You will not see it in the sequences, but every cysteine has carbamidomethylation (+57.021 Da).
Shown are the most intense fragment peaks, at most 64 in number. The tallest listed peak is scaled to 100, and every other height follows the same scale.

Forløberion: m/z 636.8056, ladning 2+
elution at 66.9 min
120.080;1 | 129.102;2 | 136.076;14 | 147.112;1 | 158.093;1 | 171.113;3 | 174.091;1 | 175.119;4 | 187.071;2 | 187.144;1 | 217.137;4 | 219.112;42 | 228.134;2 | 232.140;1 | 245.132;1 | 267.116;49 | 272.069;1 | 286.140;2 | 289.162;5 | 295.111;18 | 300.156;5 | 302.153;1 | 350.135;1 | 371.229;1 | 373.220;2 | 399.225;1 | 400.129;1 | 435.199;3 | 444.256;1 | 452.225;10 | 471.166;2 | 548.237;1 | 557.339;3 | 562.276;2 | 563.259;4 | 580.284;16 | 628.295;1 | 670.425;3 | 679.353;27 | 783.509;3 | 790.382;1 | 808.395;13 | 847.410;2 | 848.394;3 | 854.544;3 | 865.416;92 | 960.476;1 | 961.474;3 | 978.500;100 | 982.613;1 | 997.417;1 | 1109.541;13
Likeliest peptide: YMLGEVQYGGR 99%
Modifications: none
Calculated monoisotopic mass: 1271.5969 Da
Intensity explained: 84%
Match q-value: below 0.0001
Order taken from the database: none
What each peak is: 136.076 is imm(Y); 158.093 is y1-NH3; 171.113 is internal LG; 175.119 is y1; 187.071 is internal GE; 217.137 is internal ML-CO; 228.134 is internal VQ; 232.140 is y2; 245.132 is internal ML; 267.116 is a2; 286.140 is internal GEV; 289.162 is y3; 295.111 is b2; 300.156 is internal LGE; 302.153 is internal MLG; 399.225 is internal LGEV; 435.199 is y4-NH3; 452.225 is y4; 563.259 is y5-NH3; 580.284 is y5; 628.295 is precursor-NH3^2; 679.353 is y6; 790.382 is y7-H2O; 808.395 is y7; 847.410 is y8-H2O; 848.394 is y8-NH3; 865.416 is y8; 961.474 is y9-NH3; 978.500 is y9; 1109.541 is y10
Probably co-isolated: ECQALILAPTR [z=2] - 373.220 is y3; 444.256 is y4; 557.339 is y5; 670.425 is y6; 783.509 is y7; 854.544 is y8

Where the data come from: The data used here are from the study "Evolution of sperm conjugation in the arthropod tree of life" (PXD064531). Experimental condition: organism: Cuerna striata; material: spermatostyles (pooled from several males); extract: SDS-PAGE gel slice, in-gel tryptic digest; fraction: gel slice 2. The proteins had been digested by trypsin. Mass spectrometer used: Orbitrap Fusion Lumos.